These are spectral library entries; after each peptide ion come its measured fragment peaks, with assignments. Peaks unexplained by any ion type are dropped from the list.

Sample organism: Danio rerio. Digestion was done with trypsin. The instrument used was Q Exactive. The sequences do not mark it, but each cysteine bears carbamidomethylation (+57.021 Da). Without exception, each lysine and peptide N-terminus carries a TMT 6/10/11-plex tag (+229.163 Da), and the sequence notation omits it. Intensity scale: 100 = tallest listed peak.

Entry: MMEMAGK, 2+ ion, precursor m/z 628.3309
    '230.170' '100' cleaved tag
    '333.216' '8' a1
    '361.210' '12' b1
    '376.276' '21' y1
    '433.297' '10' y2
    '492.251' '7' b2
    '504.335' '7' y3
    '593.300' '5' a3
    '621.294' '17' b3
    '635.374' '6' y4
    '752.332' '6' b4
    '764.415' '3' y5
    '823.372' '4' b5
    '895.453' '5' y6
Reliability: 0.99

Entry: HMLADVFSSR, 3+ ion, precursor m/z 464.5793
    '104.053' '21' immonium M
    '120.081' '47' immonium F
    '175.119' '16' y1
    '230.170' '18' cleaved tag
    '349.182' '18' y3
    '367.229' '100' b1
    '496.252' '21' y4
    '498.270' '25' b2
Reliability: 0.99

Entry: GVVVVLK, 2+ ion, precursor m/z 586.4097
    '230.171' '100' cleaved tag
    '287.192' '24' b1
    '358.265' '13' a2
    '376.275' '57' y1
    '386.260' '41' b2
    '457.335' '12' a3
    '485.328' '40' b3
    '489.360' '28' y2
    '584.396' '45' b4
    '588.427' '12' y3
    '683.469' '23' b5
    '786.564' '10' y5
Reliability: 0.99